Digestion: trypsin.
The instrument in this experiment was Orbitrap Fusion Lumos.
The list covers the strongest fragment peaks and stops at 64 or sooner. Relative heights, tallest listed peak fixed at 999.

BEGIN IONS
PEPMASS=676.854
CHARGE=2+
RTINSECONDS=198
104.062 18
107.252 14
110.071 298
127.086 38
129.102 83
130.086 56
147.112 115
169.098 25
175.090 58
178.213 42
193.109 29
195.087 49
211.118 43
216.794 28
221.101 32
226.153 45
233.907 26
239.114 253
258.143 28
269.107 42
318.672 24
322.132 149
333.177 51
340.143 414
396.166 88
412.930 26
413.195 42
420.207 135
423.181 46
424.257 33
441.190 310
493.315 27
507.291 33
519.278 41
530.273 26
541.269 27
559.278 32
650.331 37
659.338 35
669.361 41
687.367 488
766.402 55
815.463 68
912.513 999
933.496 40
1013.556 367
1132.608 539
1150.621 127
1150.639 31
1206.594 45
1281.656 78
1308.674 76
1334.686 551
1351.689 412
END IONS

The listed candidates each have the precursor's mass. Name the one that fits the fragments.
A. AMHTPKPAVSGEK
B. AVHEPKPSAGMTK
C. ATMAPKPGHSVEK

A fits best. Count of matched b and y ions: 15 for A, 3 for B and 3 for C.

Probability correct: 0.99
Peak assignments: y_9 = 912.513, y_11-H2O = 1132.608, y_7 = 687.367, b_3 = 340.143, y_10 = 1013.556, b_4 = 441.190, immonium H = 110.071, HT internal = 239.114, b_3-H2O = 322.132, y_4 = 420.207, y_11 = 1150.621, y_1 = 147.112, y_1-H2O = 129.102, y_12 = 1281.656, y_8 = 815.463, a_2 = 175.090, y_1-NH3 = 130.086, y_3 = 333.177, b_4-H2O = 423.181, PK internal = 226.153, b_12 = 1206.594, HT-CO internal = 211.118, a_4 = 413.195, MH internal = 269.107, y_5 = 519.278, y_7-H2O = 669.361, b_9 = 933.496, y_10++ = 507.291, TPKP internal = 424.257, HT-H2O internal = 221.101, y_2-H2O = 258.143, PKPAV internal = 493.315, b_11-H2O++ = 530.273, PA internal = 169.098